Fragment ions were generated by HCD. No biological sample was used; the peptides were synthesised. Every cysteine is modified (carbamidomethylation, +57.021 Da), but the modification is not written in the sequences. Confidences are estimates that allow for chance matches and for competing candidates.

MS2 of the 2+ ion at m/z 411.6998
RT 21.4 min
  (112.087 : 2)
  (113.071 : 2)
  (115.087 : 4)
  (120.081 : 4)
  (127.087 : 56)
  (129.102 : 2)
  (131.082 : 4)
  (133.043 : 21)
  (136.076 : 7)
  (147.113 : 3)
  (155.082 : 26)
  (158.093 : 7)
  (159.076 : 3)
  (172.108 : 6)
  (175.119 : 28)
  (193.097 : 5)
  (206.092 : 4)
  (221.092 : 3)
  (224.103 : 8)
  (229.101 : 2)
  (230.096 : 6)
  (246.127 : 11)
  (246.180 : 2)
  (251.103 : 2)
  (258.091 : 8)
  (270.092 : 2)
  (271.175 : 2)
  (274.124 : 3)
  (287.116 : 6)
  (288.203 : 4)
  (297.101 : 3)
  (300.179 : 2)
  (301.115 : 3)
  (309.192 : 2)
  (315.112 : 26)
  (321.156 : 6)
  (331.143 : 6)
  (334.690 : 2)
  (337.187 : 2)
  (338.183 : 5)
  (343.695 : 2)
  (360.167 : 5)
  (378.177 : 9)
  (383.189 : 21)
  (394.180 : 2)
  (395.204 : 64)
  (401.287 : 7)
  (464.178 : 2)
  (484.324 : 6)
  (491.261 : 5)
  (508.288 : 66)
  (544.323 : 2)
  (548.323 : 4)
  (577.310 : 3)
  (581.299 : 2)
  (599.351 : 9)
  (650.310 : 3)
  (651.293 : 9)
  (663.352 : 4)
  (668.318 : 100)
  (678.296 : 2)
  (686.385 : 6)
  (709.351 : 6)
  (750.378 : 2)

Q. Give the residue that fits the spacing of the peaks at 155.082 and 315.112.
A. The separation is 160.030, consistent with cysteine (C) with carbamidomethylation at residue mass 160.031.

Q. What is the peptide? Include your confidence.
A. GPCLGYR
Confidence in the match: 0.99

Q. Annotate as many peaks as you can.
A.
ion	m/z
y5	668.318
y4	508.288
y3	395.204
a2	127.087
y1	175.119
b2	155.082
b3	315.112
y6++	383.189
immonium C(cam)	133.043
CL-CO internal	246.127
y3-NH3	378.177
y5-NH3	651.293
PC internal	258.091
immonium Y	136.076
y1-NH3	158.093
a3	287.116
y2-NH3	321.156
PC-CO internal	230.096
CLG internal	331.143
y2	338.183
y4-NH3	491.261
GY-CO internal	193.097
b3-H2O	297.101
GY internal	221.092
CL internal	274.124
immonium R-NH3	112.087